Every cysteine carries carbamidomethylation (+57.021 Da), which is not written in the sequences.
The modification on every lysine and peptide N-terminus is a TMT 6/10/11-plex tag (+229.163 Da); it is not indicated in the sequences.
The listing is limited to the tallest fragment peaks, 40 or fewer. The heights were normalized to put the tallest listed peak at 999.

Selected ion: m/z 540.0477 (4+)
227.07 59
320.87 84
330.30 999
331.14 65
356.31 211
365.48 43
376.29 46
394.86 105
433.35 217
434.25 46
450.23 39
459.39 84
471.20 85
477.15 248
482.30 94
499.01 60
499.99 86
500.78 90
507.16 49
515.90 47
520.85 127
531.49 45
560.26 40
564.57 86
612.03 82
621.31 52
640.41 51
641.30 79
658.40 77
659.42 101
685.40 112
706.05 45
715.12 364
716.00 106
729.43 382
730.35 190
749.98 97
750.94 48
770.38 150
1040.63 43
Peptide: IDVTAPDVSIEEPEGK (prob. 99%)
Monoisotopic mass: 2156.1618 Da
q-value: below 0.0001
Protein match: Neuroblast differentiation-associated protein AHNAK (AHNAK, Q09666)
Residues: 785-800
Taxon: Homo sapiens
Neutral mass: 2156.162 Da
Order taken from the database: I1-T4, P6-V8, P13-E14
Interpreted peaks: 330.30 [y_4++], 376.29 [y_1], 394.86 [y_5++], 433.35 [y_2], 434.25 [y_2 M+1], 459.39 [y_6++], 515.90 [y_7++], 520.85 [b_8++], 564.57 [b_9++], 612.03 [b_10-H2O++], 640.41 [b_4-H2O], 658.40 [b_4], 659.42 [y_4], 685.40 [b_11++], 706.05 [y_11-H2O++], 715.12 [y_11++], 729.43 [b_5], 730.35 [b_5 M+1], 749.98 [b_12++], 770.38 [y_5-H2O], 1040.63 [b_8]

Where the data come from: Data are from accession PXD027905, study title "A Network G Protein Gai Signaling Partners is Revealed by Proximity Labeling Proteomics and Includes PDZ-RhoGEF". The sample derives from Homo sapiens. Digestion enzyme: trypsin. Fragmentation was carried out by CID, with Orbitrap Fusion as the instrument. Fragment tolerance: 0.5 m/z.